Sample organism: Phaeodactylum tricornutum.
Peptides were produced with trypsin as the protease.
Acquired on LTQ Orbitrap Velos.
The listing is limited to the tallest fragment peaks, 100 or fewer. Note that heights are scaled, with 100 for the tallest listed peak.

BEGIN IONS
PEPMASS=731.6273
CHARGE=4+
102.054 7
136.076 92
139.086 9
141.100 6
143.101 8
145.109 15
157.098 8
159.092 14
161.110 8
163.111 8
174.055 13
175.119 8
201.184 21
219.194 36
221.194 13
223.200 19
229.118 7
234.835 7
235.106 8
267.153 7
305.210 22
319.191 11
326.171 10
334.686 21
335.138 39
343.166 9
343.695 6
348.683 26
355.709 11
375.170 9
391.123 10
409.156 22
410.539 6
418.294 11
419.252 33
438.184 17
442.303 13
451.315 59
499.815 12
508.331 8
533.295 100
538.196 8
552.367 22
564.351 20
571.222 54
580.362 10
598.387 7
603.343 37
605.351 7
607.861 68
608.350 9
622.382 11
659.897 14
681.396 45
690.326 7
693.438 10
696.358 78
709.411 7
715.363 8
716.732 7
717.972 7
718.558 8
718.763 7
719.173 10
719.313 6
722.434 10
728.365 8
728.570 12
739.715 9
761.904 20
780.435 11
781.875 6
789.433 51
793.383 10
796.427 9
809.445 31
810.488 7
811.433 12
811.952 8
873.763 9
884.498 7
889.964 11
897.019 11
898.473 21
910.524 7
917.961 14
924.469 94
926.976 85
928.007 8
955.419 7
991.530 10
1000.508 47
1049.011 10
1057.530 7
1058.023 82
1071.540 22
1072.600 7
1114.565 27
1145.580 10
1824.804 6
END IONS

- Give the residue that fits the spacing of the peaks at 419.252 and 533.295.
  Gap of 114.043 observed, consistent with residue mass 114.043 for asparagine (N).

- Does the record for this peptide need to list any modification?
  Yes. Modification entry: an iTRAQ 8-plex tag on the N-terminus, dioxidation on W8, an iTRAQ 8-plex tag on K15 and an iTRAQ 8-plex tag on K16.

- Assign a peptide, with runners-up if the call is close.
  (itraq8)-NNYLDFGW(diox)DTFSEDK(itraq8)K(itraq8) [0.90]

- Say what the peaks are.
  imm. E	102.054
imm. Y	136.076
imm. W	159.092
internal LD	229.118
internal FS	235.106
intact tag	305.210
internal GW(diox)D	391.123
b1	419.252
y1	451.315
b2	533.295
y4^2+	564.351
y5^2+	607.861
y6^2+	681.396
b3	696.358
y8-18^2+	780.435
y8^2+	789.433
b4	809.445
y9-17^2+	889.964
y9^2+	898.473
y10-18^2+	917.961
b5	924.469
y10^2+	926.976
y11^2+	1000.508
y12-18^2+	1049.011
y12^2+	1058.023
b6	1071.540
y13^2+	1114.565